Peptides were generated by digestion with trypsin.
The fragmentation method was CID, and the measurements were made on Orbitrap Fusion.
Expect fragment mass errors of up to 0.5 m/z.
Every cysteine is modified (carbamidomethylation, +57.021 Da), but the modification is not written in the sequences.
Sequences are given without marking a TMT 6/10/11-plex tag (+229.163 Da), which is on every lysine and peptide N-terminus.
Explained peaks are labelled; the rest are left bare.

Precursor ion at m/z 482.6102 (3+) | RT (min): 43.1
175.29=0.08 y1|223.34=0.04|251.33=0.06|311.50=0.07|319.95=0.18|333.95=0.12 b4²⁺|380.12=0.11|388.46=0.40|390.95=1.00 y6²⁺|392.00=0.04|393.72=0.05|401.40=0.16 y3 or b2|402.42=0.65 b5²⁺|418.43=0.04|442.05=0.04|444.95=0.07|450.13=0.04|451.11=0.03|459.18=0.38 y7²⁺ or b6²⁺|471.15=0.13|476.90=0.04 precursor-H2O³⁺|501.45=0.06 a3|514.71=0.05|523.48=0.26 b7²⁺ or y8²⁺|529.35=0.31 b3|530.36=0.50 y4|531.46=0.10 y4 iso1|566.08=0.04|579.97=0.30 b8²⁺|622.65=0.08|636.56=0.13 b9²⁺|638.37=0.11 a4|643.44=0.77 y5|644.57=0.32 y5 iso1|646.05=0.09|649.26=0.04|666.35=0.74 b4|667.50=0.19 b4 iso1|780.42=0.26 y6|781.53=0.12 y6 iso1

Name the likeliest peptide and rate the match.
GNQHHLELIR
Confidence: 99%

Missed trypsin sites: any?
It has none.